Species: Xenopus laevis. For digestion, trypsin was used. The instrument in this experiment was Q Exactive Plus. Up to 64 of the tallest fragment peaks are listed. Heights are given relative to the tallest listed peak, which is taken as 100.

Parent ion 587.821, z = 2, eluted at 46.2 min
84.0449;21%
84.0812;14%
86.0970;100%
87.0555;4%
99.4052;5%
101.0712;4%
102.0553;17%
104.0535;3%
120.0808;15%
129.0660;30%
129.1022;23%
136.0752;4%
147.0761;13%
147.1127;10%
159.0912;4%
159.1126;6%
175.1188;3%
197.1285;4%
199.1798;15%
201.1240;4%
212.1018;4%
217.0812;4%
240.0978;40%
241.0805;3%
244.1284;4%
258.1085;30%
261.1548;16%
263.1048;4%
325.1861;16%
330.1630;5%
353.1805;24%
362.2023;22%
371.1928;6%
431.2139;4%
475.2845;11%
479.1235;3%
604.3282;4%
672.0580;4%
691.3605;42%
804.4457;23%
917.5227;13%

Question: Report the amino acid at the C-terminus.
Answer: K (lysine).

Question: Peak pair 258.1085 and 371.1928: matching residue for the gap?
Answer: Spacing 113.0843 -> leucine or isoleucine (L/I), residue mass 113.0841.

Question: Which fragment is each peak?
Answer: 84.0449 (imm. E-H2O); 84.0812 (imm. K-NH3); 86.0970 (imm. L/I); 87.0555 (imm. N); 101.0712 (imm. Q); 102.0553 (a1); 129.1022 (y1-H2O); 147.1127 (y1); 201.1240 (int. IS); 217.0812 (int. SE); 240.0978 (b2-H2O); 241.0805 (b2-NH3); 244.1284 (y2-NH3); 258.1085 (b2); 261.1548 (y2); 330.1630 (int. ISE); 353.1805 (b3-H2O); 362.2023 (y3); 371.1928 (b3); 431.2139 (int. SELT); 475.2845 (y4); 604.3282 (y5); 691.3605 (y6); 804.4457 (y7); 917.5227 (y8)

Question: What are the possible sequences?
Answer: EQLISELTNK (confident)

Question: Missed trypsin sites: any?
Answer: Missed cleavages: none.

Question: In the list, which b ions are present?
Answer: b2 and b3.

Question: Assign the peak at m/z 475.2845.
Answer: m/z 475.2845: y4, the last 4 residues (LTNK), charge 1+.